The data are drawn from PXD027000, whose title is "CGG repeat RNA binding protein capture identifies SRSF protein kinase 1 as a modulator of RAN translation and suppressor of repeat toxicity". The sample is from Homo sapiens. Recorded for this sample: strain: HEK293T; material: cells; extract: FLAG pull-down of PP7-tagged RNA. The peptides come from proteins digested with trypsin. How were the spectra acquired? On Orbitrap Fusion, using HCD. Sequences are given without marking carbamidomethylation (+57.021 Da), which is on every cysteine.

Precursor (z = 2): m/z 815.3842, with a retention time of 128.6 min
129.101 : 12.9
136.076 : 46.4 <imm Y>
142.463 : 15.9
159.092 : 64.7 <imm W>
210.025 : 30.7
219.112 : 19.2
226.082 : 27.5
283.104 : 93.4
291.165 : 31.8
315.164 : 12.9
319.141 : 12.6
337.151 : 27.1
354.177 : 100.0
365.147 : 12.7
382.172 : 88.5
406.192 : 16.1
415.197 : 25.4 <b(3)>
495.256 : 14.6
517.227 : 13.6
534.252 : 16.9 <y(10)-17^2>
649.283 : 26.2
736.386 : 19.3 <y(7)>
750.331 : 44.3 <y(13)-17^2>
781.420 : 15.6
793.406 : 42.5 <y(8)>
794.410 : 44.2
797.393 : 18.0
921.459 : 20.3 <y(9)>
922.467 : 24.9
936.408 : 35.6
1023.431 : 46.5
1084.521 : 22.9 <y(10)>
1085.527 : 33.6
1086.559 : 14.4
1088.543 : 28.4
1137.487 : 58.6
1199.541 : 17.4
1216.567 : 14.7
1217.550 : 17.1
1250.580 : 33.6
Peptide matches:
1. LDWMYQGPGGMVNR[+6.0201] | 85%
Mods: a heavy SILAC label on R14; Molecular formula: C65[13C]6H106N20O20S2; Monoisotopic mass: 1628.7535 Da; Precursor mass error: +0.2 ppm; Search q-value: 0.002; Species: Homo sapiens; Precursor neutral mass: 1628.754 Da